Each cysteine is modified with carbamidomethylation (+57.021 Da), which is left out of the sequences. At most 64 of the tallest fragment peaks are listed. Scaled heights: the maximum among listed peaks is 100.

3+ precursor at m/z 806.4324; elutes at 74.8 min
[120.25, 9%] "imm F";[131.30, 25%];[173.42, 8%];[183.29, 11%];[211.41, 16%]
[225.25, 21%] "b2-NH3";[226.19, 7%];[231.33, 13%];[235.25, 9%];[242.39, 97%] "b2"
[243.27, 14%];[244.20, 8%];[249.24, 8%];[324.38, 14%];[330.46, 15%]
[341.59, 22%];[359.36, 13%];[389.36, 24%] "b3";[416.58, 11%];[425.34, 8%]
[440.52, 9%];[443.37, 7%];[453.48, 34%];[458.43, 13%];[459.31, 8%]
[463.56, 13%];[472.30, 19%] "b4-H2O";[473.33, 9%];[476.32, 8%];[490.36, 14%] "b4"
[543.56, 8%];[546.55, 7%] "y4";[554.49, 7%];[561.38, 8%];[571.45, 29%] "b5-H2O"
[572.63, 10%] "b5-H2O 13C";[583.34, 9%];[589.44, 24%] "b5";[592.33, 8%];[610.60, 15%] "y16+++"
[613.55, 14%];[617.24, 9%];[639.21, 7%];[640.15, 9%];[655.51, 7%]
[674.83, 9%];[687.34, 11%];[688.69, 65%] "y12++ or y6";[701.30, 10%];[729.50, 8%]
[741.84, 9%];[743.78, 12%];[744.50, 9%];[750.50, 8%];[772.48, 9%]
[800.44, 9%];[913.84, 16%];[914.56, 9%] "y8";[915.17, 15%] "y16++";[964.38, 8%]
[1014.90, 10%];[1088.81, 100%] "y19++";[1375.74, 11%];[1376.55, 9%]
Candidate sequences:
1) IQFTVPLLEPHLDPEAAEQ[+0.9840]IR (confidence 45%)
2) IQFTVPLLEPHLDPEAAEQIR selected as M+1 (confidence 30%)
3) none of these (confidence 25%)
A deamidated peptide is hard to tell from a heavier isotope of the unmodified one.
Neutral mass: 2416.275 Da

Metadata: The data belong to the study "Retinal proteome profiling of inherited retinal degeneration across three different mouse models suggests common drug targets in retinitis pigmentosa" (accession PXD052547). Derived from Mus musculus. The sample: material: retina; genotype: RhoP23H/WT heterozygous; health: retinitis pigmentosa model (autosomal dominant). Cleavage enzyme: trypsin. Mass spectrometer Orbitrap Fusion Lumos, fragmentation HCD. Fragments were measured at unit resolution, so match them within 0.5 m/z.